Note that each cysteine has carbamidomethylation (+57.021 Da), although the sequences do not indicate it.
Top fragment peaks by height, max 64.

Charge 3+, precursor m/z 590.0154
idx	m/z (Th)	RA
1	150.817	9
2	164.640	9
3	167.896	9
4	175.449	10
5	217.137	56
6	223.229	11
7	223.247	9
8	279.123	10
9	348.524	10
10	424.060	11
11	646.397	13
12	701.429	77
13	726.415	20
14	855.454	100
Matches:
  RIDEVLELVGLLDRK, probability 60%
  something unlisted, probability 40%
Neutral mass: 1767.024 Da
Assigned peaks:
m/z 701.429: y6
m/z 726.415: b6
m/z 855.454: b7

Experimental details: The sample was sourced from Nitrososphaera viennensis EN76. Sample details: strain: EN76; material: cells; treatment: copper limitation (TETA chelator); time: 13 days; extract: TRIzol protein extract. Peptides were produced with trypsin as the protease. Instrument of acquisition: Q Exactive Plus. Charge deconvolution was applied to those fragments whose charge was readable.